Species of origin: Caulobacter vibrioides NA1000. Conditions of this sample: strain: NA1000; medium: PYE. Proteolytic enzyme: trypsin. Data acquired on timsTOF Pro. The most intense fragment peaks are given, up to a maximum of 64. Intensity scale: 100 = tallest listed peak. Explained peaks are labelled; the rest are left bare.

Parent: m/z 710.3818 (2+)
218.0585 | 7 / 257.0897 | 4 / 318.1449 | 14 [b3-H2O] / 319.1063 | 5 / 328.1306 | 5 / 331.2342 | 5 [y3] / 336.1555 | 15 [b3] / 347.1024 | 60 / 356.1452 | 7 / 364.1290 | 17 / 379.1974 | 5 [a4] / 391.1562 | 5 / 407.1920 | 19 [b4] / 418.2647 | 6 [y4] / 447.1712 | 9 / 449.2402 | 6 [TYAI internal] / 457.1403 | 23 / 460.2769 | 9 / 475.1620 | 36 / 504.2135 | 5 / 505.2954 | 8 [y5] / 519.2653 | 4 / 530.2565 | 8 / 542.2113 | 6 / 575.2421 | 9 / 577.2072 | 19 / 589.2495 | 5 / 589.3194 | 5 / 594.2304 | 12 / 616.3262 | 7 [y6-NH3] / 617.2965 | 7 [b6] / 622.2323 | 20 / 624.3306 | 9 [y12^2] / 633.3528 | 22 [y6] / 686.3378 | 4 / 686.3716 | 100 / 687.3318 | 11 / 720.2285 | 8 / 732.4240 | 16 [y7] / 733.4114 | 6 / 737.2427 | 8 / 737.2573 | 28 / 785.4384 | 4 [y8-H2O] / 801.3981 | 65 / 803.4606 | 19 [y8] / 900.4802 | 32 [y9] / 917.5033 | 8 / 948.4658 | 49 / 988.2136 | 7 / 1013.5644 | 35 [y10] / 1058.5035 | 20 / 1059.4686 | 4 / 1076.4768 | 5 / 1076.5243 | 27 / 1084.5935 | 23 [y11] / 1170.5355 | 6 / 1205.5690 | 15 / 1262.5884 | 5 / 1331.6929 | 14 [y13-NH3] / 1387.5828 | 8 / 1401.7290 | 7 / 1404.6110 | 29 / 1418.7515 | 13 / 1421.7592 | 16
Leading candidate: ATYAIN[Ammonia-loss]AVQSSLAK - 70%
Precursor neutral mass: 1418.749 Da